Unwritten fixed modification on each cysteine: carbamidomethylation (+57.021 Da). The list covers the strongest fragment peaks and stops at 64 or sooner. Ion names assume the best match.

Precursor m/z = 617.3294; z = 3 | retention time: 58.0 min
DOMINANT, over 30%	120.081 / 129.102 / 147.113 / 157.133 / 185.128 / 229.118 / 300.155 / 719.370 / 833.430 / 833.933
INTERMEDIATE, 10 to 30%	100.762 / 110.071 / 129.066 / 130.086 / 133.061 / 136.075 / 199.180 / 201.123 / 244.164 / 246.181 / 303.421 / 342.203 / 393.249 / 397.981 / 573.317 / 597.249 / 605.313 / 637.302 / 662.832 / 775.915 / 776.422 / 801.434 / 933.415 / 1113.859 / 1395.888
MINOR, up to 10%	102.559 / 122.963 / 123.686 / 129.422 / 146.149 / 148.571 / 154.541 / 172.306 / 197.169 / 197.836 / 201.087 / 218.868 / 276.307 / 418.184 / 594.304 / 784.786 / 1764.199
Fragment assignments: 120.081 is Imm-F, 129.102 is y1-H2O, 130.086 is y1-NH3, 147.113 is y1, 157.133 is a2, 185.128 is b2, 201.123 is internal-IS, 229.118 is internal-LD, 246.181 is y2, 300.155 is b3, 342.203 is internal-LDL, 393.249 is y3, 573.317 is y10-CH4SO^2, 605.313 is y10^2, 637.302 is y5-H2O, 662.832 is y11^2, 719.370 is y12^2, 775.915 is y13^2, 776.422 is y13^2+i, 801.434 is y14-CH4SO^2, 833.430 is y14^2, 833.933 is y14^2+i
Sequences that fit:
  ALDLLDISRPTM[Oxidation]DFVK [99%]
Mods: oxidation on M12
Molecular formula: C82H136N20O26S
Backbone bonds with an ion: 8 of 15
From protein: Putative acetolactate synthase large subunit IlvX (ilvX, O53554)
Neutral mass: 1848.966 Da
Residues the ladder does not order: A1-L2, I7-D13

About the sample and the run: The study's record names Homo sapiens and Mycobacterium tuberculosis H37Rv. Sample details: material: exhaled breath condensate; extract: total protein, trypsin digest. Digestion of the proteins employed trypsin. Acquisition instrument: Q Exactive HF-X.